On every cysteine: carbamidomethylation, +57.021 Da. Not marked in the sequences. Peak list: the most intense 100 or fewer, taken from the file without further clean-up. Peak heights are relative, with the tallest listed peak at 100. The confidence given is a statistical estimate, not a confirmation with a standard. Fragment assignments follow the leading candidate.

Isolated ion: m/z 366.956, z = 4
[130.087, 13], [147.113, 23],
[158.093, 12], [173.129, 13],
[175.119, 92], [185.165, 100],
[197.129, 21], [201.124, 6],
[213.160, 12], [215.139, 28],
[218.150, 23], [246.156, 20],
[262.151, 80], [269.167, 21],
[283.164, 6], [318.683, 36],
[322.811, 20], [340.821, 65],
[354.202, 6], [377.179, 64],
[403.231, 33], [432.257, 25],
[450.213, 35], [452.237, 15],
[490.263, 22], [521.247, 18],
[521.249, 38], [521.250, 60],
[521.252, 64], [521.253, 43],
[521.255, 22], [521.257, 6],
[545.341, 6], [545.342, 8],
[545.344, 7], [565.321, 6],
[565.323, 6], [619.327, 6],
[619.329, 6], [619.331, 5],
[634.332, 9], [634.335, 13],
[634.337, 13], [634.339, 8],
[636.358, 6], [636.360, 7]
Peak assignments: 147.113 y1+ +K, 218.150 y2+ +A, 403.231 y4+ +NA, 619.331 y13++, 452.237 b4+, 565.321 b5+ +I, 283.164 b5++, 636.358 b6+ +A, 318.683 b6++, 354.202 b7++ +A, 130.087 y1-NH3+, 201.124 y2-NH3+
Top candidate: RAHSIAAQGGINAAK
Certainty: near certain, 99%
Modifications: none | Molecular formula: C61H105N23O19 | Bond coverage: 8 of 14 | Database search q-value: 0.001 | Measured neutral mass: 1463.795 Da

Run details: The peptides come from proteins digested with trypsin. Instrument used: Q Exactive HF.